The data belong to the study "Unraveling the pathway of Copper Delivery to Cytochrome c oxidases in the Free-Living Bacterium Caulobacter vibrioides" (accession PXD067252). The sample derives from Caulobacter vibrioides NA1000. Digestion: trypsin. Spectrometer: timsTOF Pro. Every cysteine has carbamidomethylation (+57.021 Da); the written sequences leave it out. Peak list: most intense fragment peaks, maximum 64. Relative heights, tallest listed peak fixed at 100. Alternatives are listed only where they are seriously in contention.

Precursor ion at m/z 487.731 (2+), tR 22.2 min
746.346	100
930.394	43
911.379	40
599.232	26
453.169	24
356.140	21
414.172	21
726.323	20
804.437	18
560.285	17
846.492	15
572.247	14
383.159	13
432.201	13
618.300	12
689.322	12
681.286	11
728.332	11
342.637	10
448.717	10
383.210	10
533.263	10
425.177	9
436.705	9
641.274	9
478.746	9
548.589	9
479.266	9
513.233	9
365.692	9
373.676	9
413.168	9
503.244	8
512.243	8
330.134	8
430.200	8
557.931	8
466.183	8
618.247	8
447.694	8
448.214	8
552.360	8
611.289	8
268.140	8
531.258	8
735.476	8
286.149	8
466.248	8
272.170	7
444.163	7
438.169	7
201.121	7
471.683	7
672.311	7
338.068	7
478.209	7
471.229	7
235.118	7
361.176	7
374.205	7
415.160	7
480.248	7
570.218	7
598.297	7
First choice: DLGEEHFK 98%
Mods: none
Backbone bonds with an ion: 4 of 7
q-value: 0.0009
Protein: Albumin (ALB, P02769)
Residues: 37-44
Neutral mass: 973.447 Da
Matched peaks:
y6	746.346
y4	560.285
y5	689.322
b6	681.286
y6-H2O	728.332
y6^2	373.676
a2	201.121
y5-NH3	672.311